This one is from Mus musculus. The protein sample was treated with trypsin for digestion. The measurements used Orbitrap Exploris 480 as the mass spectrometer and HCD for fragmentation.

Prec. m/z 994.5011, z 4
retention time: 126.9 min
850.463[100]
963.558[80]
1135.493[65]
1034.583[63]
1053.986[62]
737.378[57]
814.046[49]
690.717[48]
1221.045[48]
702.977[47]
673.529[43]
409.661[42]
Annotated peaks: b_17+++ 702.98, y_6 737.38, b_20+++ 814.05, y_7 850.46, y_8 963.56, y_9 1034.58, b_17++ 1053.99, b_18++ 1135.49
Proposed peptides: {"LM(+15.99)DDLDRNKDQEVNFQEYVAFLGALALIYNEALK": "uncertain"}
Precursor neutral mass: 3973.975 Da